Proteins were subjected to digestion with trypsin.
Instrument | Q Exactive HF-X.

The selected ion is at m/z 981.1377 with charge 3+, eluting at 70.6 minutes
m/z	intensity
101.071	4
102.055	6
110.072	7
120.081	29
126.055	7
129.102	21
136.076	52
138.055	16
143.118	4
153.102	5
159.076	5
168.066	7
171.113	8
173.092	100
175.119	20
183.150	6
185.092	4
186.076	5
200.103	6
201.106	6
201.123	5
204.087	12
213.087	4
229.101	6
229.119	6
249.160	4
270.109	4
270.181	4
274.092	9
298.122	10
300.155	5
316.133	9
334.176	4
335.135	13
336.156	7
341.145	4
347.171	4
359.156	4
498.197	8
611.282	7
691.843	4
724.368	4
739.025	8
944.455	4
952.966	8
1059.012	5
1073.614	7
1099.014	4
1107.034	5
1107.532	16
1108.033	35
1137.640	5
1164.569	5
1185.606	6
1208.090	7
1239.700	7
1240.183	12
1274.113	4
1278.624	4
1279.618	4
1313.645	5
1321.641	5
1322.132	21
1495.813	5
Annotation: 173.092: y2 | 336.156: y3 | 229.119: b2 | 1185.606: b11 | 1313.645: b12 | 691.843: b13-18(2+) | 201.123: a2 | 334.176: int GYL | 335.135: int YGN | 498.197: int YGNY | 101.071: Imm-Q | 102.055: Imm-E | 120.081: Imm-F | 136.076: Imm-Y
ID: LDTTETEKGPIQSMFFGYLLYGNYPG, probability 0.60
Neutral mass: 2940.391 Da